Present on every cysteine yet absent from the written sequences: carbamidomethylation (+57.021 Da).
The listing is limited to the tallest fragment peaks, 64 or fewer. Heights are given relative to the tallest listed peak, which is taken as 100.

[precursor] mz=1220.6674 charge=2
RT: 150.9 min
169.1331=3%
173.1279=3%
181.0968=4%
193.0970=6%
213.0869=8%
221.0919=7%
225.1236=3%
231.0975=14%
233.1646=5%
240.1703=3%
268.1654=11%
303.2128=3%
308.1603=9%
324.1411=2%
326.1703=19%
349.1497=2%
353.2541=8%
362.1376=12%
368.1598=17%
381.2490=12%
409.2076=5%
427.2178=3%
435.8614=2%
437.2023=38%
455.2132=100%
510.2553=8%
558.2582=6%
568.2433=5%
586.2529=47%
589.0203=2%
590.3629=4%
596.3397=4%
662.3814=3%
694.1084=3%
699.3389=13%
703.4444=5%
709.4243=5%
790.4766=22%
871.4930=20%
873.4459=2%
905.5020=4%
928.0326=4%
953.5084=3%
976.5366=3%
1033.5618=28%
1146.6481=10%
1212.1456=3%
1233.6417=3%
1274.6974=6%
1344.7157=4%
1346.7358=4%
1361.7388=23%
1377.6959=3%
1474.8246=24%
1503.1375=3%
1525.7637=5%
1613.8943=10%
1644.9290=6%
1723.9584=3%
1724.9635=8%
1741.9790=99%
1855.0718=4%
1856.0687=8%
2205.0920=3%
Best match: (-17.03)-QLTEMLPGILSQLGADSLSSLRK (probable)
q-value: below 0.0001 | Neutral mass: 2439.320 Da
Identified fragments: 213.09 (internal-TE-H2O), 225.12 (b_2), 231.10 (internal-TE), 268.17 (internal-LPG), 303.21 (y_2), 308.16 (b_3-H2O), 326.17 (b_3), 362.14 (internal-TEM), 381.25 (internal-LPGI), 427.22 (a_4), 437.20 (b_4-H2O), 455.21 (b_4), 558.26 (a_5), 568.24 (b_5-H2O), 586.25 (b_5), 590.36 (y_5), 596.34 (internal-PGILSQ), 699.34 (b_6), 703.44 (y_6), 790.48 (y_7), 871.49 (y_17²⁺), 905.50 (y_8), 928.03 (y_18²⁺), 976.54 (y_9), 1033.56 (y_10), 1146.65 (y_11), 1212.15 (p-NH3²⁺), 1274.70 (y_12), 1344.72 (y_13-NH3), 1361.74 (y_13), 1474.82 (y_14), 1644.93 (y_16), 1723.96 (y_17-H2O), 1724.96 (y_17-NH3), 1741.98 (y_17), 1855.07 (y_18), 1856.07 (y_18 isotope)

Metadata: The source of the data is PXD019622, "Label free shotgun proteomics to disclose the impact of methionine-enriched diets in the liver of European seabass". The sample was prepared from Dicentrarchus labrax. Sample details: material: liver; time: 85 days of feeding. Digestion protease: trypsin. Note that the instrument was Q Exactive.